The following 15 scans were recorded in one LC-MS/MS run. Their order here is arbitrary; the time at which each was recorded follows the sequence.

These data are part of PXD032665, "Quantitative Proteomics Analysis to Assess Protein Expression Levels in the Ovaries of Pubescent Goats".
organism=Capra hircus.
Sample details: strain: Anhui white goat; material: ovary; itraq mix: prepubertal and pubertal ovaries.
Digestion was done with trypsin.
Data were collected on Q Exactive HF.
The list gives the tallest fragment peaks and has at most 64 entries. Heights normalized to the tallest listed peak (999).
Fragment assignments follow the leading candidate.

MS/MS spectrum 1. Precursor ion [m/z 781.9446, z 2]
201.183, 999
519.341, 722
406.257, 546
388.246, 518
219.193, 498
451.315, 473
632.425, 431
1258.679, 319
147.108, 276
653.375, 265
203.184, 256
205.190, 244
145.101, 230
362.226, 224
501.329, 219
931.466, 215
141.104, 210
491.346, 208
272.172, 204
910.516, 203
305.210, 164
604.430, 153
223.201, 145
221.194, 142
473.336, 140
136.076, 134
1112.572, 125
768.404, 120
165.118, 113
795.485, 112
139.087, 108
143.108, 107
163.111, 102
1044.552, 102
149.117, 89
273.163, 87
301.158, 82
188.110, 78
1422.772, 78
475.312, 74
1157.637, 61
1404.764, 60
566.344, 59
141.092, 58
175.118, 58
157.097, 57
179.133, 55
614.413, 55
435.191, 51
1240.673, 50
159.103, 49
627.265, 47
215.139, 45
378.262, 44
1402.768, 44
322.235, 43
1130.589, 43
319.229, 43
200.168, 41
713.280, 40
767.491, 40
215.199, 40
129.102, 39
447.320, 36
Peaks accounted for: 451.315 -> y1 +K(itraq8), 566.344 -> y2 +D, 1044.552 -> y6, 1157.637 -> y7 +I, 406.257 -> b1 +(itraq8)-T, 519.341 -> b2 +I, 1112.572 -> b7, 501.329 -> b2-H2O, 378.262 -> a1, 491.346 -> a2, 136.076 -> imm. Y, 305.210 -> whole tag
Likeliest peptide: (itraq8)-TIESYVDK(itraq8) (highly likely)
Elution time: 34.6 minutes

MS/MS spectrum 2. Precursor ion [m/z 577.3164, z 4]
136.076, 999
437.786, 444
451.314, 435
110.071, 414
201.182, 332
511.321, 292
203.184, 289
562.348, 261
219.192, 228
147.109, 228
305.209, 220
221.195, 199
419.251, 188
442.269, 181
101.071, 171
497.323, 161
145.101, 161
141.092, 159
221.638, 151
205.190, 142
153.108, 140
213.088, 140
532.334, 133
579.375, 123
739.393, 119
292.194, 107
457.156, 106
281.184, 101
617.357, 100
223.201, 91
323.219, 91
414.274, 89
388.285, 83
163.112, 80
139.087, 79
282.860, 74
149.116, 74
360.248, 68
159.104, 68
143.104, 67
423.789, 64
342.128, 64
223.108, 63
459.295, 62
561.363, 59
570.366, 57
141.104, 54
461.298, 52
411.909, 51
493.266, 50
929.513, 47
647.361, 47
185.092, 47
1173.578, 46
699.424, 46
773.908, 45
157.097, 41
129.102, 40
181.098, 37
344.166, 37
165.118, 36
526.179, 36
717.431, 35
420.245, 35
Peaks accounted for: 451.314 -> y1 +K(itraq8), 579.375 -> y2 +Q, 442.269 -> b1 +(itraq8)-H, 221.638 -> b1 2+, 437.786 -> b2 2+ +K(itraq8), 292.194 -> b2 3+, 511.321 -> b3 2+ +F, 617.357 -> b5 2+ +PD, 411.909 -> b5 3+, 739.393 -> b7 2+ +ED, 493.266 -> b7 3+, 561.363 -> y2-H2O, 562.348 -> y2-NH3, 773.908 -> b8-H2O 2+, 414.274 -> a1, 185.092 -> int(PD-CO), 213.088 -> int(PD), 342.128 -> int(PDE), 457.156 -> int(PDED), 101.071 -> imm. Q, 110.071 -> imm. H, 136.076 -> imm. Y, 305.209 -> whole tag
Likeliest peptide: (itraq8)-HK(itraq8)FPDEDSYQK(itraq8) (almost certain)
Elution time: 27.1 minutes

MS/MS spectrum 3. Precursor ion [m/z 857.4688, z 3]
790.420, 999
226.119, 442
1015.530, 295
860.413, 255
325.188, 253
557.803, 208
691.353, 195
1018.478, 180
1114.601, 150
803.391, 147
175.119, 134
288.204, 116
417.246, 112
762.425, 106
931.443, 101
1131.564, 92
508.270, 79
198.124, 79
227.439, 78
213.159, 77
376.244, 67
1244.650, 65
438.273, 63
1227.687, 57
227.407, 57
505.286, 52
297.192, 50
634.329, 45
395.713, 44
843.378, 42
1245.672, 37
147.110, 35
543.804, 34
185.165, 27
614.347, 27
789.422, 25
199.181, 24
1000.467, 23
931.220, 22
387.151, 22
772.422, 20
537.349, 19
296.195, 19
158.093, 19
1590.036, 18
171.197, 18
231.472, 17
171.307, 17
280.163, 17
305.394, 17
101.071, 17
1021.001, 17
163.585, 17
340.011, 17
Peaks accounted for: 175.119 -> y1 +R, 288.204 -> y2 +I, 417.246 -> y3 +E, 803.391 -> y7, 860.413 -> y8 +G, 931.443 -> y9 +A, 1018.478 -> y10 +S, 1131.564 -> y11 +I, 1244.650 -> y12 +L, 376.244 -> b1 +(itraq8)-A, 505.286 -> b2 +E, 634.329 -> b3 +E, 691.353 -> b4 +G, 790.420 -> b5 +V, 1015.530 -> b7 +PQ, 1114.601 -> b8 +V, 1227.687 -> b9 +L, 158.093 -> y1-NH3, 843.378 -> y8-NH3, 1000.467 -> y10-H2O, 772.422 -> b5-H2O, 762.425 -> a5, 185.165 -> int(VL-CO), 198.124 -> int(PQ-CO), 213.159 -> int(VL), 226.119 -> int(PQ), 325.188 -> int(VPQ), 387.151 -> int(PSSD), 438.273 -> int(PQVL), 101.071 -> imm. Q
Likeliest peptide: (itraq8)-AEEGVPQVLVLISAGPSSDEIR (almost certain)
Elution time: 57.7 minutes

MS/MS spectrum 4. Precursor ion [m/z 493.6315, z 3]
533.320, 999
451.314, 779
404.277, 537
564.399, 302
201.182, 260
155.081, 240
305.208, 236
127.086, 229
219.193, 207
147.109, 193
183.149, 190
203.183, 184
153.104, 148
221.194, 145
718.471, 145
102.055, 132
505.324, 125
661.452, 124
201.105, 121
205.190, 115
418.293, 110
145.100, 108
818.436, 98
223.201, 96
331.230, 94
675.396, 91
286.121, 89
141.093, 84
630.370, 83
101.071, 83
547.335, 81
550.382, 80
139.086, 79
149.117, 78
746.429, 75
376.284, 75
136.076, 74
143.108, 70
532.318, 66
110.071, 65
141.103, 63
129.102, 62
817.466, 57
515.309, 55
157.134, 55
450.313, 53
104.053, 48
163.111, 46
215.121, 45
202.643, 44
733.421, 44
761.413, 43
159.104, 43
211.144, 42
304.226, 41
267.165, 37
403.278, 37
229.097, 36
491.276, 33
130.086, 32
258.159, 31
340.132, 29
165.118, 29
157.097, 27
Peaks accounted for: 451.314 -> y1 +K(itraq8), 564.399 -> y2 +L, 661.452 -> y3 +P, 331.230 -> y3 2+, 718.471 -> y4 +G, 404.277 -> b1 +(itraq8)-V, 533.320 -> b2 +E, 630.370 -> b3 +P, 761.413 -> b4 +M, 818.436 -> b5 +G, 515.309 -> b2-H2O, 376.284 -> a1, 505.324 -> a2, 733.421 -> a4, 127.086 -> int(GP-CO), 155.081 -> int(GP), 183.149 -> int(PL-CO), 201.105 -> int(PM-CO), 211.144 -> int(PL), 229.097 -> int(PM), 286.121 -> int(PMG), 102.055 -> imm. E, 104.053 -> imm. M, 305.208 -> whole tag
Likeliest peptide: (itraq8)-VEPMGPLK(itraq8) (almost certain)
Elution time: 37.5 minutes

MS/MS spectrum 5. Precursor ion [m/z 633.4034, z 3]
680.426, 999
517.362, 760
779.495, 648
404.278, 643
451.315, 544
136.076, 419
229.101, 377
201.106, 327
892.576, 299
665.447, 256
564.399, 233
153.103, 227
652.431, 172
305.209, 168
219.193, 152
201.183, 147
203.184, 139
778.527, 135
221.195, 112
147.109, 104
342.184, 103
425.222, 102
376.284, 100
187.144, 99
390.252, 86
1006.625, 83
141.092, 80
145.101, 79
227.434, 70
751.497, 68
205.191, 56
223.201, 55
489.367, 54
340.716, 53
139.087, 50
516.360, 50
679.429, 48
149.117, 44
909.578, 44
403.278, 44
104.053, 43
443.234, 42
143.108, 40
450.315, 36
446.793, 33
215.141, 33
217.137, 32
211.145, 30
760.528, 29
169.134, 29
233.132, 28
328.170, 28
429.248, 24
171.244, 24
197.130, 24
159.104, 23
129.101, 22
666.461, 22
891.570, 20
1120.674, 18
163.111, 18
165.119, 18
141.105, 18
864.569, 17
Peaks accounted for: 451.315 -> y1 +K(itraq8), 564.399 -> y2 +I, 665.447 -> y3 +T, 778.527 -> y4 +L, 909.578 -> y5 +M, 1006.625 -> y6 +P, 404.278 -> b1 +(itraq8)-V, 517.362 -> b2 +I, 680.426 -> b3 +Y, 779.495 -> b4 +V, 892.576 -> b5 +L, 1120.674 -> b7 +PM, 760.528 -> y4-H2O, 891.570 -> y5-H2O, 376.284 -> a1, 489.367 -> a2, 652.431 -> a3, 751.497 -> a4, 201.106 -> int(PM-CO), 211.145 -> int(LP), 229.101 -> int(PM), 342.184 -> int(LPM), 104.053 -> imm. M, 136.076 -> imm. Y, 305.209 -> whole tag
Likeliest peptide: (itraq8)-VIYVLPMLTIK(itraq8) (almost certain)
Elution time: 59.2 minutes

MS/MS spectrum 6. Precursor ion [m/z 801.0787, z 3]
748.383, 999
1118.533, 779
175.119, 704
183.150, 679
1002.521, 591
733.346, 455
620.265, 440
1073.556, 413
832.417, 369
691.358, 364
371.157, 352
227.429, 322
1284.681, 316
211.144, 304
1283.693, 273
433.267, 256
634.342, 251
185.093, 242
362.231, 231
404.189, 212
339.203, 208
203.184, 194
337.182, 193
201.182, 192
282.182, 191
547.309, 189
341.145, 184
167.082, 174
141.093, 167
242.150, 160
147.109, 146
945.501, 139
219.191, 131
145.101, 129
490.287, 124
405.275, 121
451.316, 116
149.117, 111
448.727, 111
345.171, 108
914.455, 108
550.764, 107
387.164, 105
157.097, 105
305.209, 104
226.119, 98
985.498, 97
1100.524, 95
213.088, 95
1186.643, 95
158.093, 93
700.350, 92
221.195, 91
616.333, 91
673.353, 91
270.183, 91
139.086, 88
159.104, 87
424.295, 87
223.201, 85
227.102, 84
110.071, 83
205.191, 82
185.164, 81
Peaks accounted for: 175.119 -> y1 +R, 404.189 -> y3 +ND, 620.265 -> y5 +SE, 733.346 -> y6 +L, 832.417 -> y7 +V, 945.501 -> y8 +L, 1002.521 -> y9 +G, 1073.556 -> y10 +A, 1186.643 -> y11 +L, 1283.693 -> y12 +P, 362.231 -> b1 +(itraq8)-G, 433.267 -> b2 +A, 490.287 -> b3 +G, 547.309 -> b4 +G, 634.342 -> b5 +S, 691.358 -> b6 +G, 748.383 -> b7 +G, 1118.533 -> b11, 158.093 -> y1-NH3, 387.164 -> y3-NH3, 616.333 -> b5-H2O, 673.353 -> b6-H2O, 914.455 -> b9-H2O, 985.498 -> b10-H2O, 1100.524 -> b11-H2O, 405.275 -> a2, 157.097 -> int(PS-CO), 167.082 -> int(PS-H2O), 183.150 -> int(PL-CO), 185.093 -> int(PS), 211.144 -> int(PL), 213.088 -> int(DP), 242.150 -> int(LAG), 270.183 -> int(GLV), 282.182 -> int(PLA), 339.203 -> int(PLAG), 371.157 -> int(PSAD)
Likeliest peptide: (itraq8)-GAGGSGGPSADPLAGLVLSENDR (almost certain)
Elution time: 50.5 minutes

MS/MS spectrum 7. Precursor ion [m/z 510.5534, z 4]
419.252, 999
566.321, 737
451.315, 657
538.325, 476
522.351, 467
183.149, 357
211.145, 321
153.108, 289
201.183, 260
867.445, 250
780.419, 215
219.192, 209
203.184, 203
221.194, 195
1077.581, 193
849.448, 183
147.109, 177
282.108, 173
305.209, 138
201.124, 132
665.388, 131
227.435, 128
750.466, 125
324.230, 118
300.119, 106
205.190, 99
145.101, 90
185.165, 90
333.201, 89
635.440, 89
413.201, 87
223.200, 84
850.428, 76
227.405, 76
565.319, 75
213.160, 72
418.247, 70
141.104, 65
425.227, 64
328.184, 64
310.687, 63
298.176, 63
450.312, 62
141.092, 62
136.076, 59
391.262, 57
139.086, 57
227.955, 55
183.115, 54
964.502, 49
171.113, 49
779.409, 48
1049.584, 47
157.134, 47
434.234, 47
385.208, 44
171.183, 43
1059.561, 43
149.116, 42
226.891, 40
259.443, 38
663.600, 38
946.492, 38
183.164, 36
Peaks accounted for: 451.315 -> y1 +K(itraq8), 522.351 -> y2 +A, 635.440 -> y3 +I, 750.466 -> y4 +D, 419.252 -> b1 +(itraq8)-N, 566.321 -> b2 +F, 665.388 -> b3 +V, 780.419 -> b4 +D, 867.445 -> b5 +S, 964.502 -> b6 +P, 1077.581 -> b7 +I, 946.492 -> b6-H2O, 1059.561 -> b7-H2O, 391.262 -> a1, 538.325 -> a2, 1049.584 -> a7, 183.149 -> int(PI-CO), 185.165 -> int(IV-CO), 211.145 -> int(PI), 213.160 -> int(IV), 282.108 -> int(DSP-H2O), 298.176 -> int(SPI), 300.119 -> int(DSP), 328.184 -> int(IVD), 413.201 -> int(DSPI), 305.209 -> whole tag
Likeliest peptide: (itraq8)-NFVDSPIIVDIAK(itraq8) (almost certain)
Elution time: 54.3 minutes

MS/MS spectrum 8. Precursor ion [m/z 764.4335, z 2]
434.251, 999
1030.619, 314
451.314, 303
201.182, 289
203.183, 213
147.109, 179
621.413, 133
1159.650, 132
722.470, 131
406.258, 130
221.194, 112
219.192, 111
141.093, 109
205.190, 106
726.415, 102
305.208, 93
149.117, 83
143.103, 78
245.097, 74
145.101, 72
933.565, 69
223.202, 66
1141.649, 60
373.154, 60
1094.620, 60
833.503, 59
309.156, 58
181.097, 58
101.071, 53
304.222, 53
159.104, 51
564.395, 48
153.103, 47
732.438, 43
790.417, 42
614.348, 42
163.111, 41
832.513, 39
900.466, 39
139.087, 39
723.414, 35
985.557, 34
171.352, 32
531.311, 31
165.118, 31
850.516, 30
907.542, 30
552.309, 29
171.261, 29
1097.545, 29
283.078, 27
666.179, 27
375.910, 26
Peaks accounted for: 451.314 -> y1 +K(itraq8), 564.395 -> y2 +I, 621.413 -> y3 +G, 722.470 -> y4 +T, 850.516 -> y5 +Q, 1094.620 -> y7 +PM(ox), 434.251 -> b1 +(itraq8)-E, 531.311 -> b2 +P, 832.513 -> y5-H2O, 833.503 -> y5-NH3, 900.466 -> b6-CH4SO, 406.258 -> a1, 101.071 -> imm. Q, 305.208 -> whole tag
Likeliest peptide: (itraq8)-EPM(ox)QTGIK(itraq8) (almost certain)
Elution time: 25.2 minutes

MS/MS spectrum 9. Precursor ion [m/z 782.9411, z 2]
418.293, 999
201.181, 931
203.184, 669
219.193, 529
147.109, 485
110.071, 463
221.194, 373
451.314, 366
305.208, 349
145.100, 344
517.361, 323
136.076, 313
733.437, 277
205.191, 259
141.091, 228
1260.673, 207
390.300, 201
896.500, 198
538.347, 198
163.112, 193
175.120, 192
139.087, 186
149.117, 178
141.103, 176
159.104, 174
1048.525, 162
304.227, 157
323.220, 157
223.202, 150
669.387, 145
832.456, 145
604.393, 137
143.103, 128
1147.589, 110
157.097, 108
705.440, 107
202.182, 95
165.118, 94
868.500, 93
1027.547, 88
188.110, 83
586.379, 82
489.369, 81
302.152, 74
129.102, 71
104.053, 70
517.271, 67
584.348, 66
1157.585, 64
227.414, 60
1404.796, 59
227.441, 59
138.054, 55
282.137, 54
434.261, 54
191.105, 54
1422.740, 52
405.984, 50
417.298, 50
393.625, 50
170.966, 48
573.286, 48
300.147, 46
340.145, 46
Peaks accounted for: 451.314 -> y1 +K(itraq8), 538.347 -> y2 +S, 669.387 -> y3 +M, 832.456 -> y4 +Y, 1048.525 -> y6 +SE, 1147.589 -> y7 +V, 418.293 -> b1 +(itraq8)-L, 517.361 -> b2 +V, 604.393 -> b3 +S, 733.437 -> b4 +E, 896.500 -> b5 +Y, 1027.547 -> b6 +M, 586.379 -> b3-H2O, 390.300 -> a1, 489.369 -> a2, 705.440 -> a4, 868.500 -> a5, 104.053 -> imm. M, 136.076 -> imm. Y
Likeliest peptide: (itraq8)-LVSEYMSK(itraq8) (almost certain)
Elution time: 43.4 minutes

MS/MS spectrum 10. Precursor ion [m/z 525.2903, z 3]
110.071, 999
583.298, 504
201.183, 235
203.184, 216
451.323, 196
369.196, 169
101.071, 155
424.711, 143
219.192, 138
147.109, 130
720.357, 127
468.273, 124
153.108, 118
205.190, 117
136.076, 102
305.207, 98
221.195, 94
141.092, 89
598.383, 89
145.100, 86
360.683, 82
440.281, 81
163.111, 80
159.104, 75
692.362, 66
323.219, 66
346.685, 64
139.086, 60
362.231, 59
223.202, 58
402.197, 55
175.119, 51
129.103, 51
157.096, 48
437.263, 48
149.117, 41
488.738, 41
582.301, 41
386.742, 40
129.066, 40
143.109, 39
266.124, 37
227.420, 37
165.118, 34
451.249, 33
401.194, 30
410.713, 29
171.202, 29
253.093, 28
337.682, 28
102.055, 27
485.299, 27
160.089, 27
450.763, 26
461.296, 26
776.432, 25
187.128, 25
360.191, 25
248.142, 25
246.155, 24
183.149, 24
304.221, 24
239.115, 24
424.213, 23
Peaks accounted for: 598.383 -> y2 +FK(itraq8), 468.273 -> b1 +(itraq8)-Y, 583.298 -> b2 +D, 720.357 -> b3 +H, 360.683 -> b3 2+, 424.711 -> b4 2+ +Q, 488.738 -> b5 2+ +Q, 440.281 -> a1, 692.362 -> a3, 253.093 -> int(DH), 266.124 -> int(HQ), 101.071 -> imm. Q, 110.071 -> imm. H, 136.076 -> imm. Y
Likeliest peptide: (itraq8)-YDHQQFK(itraq8) (highly likely)
Elution time: 24.8 minutes

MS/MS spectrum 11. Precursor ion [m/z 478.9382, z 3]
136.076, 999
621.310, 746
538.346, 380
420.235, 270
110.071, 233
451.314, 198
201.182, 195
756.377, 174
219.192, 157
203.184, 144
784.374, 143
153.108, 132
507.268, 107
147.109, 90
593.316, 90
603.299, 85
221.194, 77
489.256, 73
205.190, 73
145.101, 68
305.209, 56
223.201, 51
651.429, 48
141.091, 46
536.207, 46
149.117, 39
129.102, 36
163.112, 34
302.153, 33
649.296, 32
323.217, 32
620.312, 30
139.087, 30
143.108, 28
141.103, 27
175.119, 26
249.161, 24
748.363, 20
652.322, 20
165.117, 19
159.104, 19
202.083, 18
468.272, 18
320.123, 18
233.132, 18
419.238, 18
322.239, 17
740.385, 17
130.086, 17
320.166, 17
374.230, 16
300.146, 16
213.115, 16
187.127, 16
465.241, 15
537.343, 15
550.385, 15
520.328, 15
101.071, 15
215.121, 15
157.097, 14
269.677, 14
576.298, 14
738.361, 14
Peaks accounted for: 451.314 -> y1 +K(itraq8), 538.346 -> y2 +S, 269.677 -> y2 2+, 651.429 -> y3 +I, 420.235 -> b1 +(itraq8)-D, 507.268 -> b2 +S, 621.310 -> b3 +N, 784.374 -> b4 +Y, 489.256 -> b2-H2O, 603.299 -> b3-H2O, 593.316 -> a3, 756.377 -> a4, 136.076 -> imm. Y, 305.209 -> whole tag
Likeliest peptide: (itraq8)-DSNYISK(itraq8) (almost certain)
Elution time: 27.6 minutes

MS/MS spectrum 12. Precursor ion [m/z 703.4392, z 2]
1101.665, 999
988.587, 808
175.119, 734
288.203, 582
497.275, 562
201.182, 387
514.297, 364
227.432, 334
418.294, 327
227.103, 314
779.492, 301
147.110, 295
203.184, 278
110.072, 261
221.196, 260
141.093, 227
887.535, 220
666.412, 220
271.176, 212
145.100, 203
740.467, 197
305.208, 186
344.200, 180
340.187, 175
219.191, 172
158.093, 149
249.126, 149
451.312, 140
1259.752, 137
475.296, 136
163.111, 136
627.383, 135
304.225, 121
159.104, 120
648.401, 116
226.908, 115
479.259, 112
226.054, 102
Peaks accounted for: 175.119 -> y1 +R, 288.203 -> y2 +L, 514.297 -> y4 +PE, 627.383 -> y5 +L, 740.467 -> y6 +L, 887.535 -> y7 +F, 988.587 -> y8 +T, 418.294 -> b1 +(itraq8)-I, 666.412 -> b3 +TF, 779.492 -> b4 +L, 158.093 -> y1-NH3, 271.176 -> y2-NH3, 497.275 -> y4-NH3, 648.401 -> b3-H2O, 227.103 -> int(PE), 340.187 -> int(LPE)
Likeliest peptide: (itraq8)-ITFLLPELR (almost certain)
Elution time: 58.6 minutes

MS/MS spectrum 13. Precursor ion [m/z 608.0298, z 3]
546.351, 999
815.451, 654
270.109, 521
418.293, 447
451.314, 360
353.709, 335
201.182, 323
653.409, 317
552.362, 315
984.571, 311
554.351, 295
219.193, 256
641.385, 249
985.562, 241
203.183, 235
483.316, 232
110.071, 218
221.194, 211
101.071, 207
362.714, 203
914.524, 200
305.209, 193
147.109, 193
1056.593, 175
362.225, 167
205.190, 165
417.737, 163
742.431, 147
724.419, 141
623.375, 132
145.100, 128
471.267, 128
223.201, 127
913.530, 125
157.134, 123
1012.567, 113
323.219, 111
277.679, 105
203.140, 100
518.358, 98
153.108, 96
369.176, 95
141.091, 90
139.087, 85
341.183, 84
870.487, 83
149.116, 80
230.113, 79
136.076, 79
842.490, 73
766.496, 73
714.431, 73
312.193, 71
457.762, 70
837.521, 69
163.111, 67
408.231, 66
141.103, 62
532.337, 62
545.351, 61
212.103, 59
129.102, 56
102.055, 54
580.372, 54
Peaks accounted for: 451.314 -> y1 +K(itraq8), 552.362 -> y2 +T, 653.409 -> y3 +T, 766.496 -> y4 +I, 837.521 -> y5 +A, 418.293 -> b1 +(itraq8)-L, 546.351 -> b2 +Q, 815.451 -> b5 +PGD, 914.524 -> b6 +V, 985.562 -> b7 +A, 1056.593 -> b8 +A, 518.358 -> a2, 270.109 -> int(PGD), 369.176 -> int(PGDV), 101.071 -> imm. Q, 305.209 -> whole tag
Likeliest peptide: (itraq8)-LQPGDVAAITTK(itraq8) (almost certain)
Elution time: 41.7 minutes

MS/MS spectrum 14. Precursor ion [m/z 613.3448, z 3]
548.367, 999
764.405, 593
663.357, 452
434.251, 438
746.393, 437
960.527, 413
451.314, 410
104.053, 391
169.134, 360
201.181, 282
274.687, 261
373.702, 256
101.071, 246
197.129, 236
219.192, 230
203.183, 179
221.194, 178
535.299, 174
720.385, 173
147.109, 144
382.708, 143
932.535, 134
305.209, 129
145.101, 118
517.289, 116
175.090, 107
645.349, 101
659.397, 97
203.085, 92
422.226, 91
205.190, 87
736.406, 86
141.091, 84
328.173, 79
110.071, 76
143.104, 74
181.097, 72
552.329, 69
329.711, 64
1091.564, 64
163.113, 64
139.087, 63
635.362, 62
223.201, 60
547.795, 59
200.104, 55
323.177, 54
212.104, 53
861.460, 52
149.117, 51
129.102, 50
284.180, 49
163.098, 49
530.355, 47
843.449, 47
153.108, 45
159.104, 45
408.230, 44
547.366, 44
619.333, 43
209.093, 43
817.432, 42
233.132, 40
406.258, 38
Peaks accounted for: 451.314 -> y1 +K(itraq8), 548.367 -> y2 +P, 274.687 -> y2 2+, 434.251 -> b1 +(itraq8)-E, 535.299 -> b2 +T, 663.357 -> b3 +Q, 764.405 -> b4 +T, 861.460 -> b5 +P, 960.527 -> b6 +V, 1091.564 -> b7 +M, 530.355 -> y2-H2O, 659.397 -> y3-NH3, 517.289 -> b2-H2O, 645.349 -> b3-H2O, 746.393 -> b4-H2O, 843.449 -> b5-H2O, 406.258 -> a1, 635.362 -> a3, 736.406 -> a4, 932.535 -> a6, 169.134 -> int(PV-CO), 175.090 -> int(MA-CO), 197.129 -> int(PV), 200.104 -> int(AQ), 203.085 -> int(MA), 101.071 -> imm. Q, 104.053 -> imm. M, 305.209 -> whole tag
Likeliest peptide: (itraq8)-ETQTPVMAQPK(itraq8) (almost certain)
Elution time: 29.9 minutes

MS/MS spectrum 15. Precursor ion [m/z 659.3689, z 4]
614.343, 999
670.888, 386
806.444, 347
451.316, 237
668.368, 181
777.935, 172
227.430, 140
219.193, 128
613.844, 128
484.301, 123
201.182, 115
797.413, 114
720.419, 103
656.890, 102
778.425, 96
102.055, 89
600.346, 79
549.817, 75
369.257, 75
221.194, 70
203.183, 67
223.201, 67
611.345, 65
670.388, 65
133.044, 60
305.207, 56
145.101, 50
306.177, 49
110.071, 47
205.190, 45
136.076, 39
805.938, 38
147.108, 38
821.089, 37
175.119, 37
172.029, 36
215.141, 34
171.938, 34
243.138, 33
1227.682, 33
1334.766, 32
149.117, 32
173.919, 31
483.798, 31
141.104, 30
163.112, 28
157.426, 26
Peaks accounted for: 451.316 -> y1 +K(itraq8), 611.345 -> y2 +C(cam), 306.177 -> y2 2+, 668.368 -> y3 +G, 797.413 -> y4 +E, 369.257 -> b1 2+ +(itraq8)-K(itraq8), 484.301 -> b3 2+ +TE, 549.817 -> b4 2+ +M, 1227.682 -> b5 +E, 614.343 -> b5 2+, 670.888 -> b6 2+ +I, 720.419 -> b7 2+ +V, 777.935 -> b8 2+ +D, 806.444 -> b9 2+ +G, 102.055 -> imm. E, 133.044 -> imm. C(cam)
Likeliest peptide: (itraq8)-K(itraq8)TEMEIVDGLIEGC(cam)K(itraq8) (almost certain)
Elution time: 51.0 minutes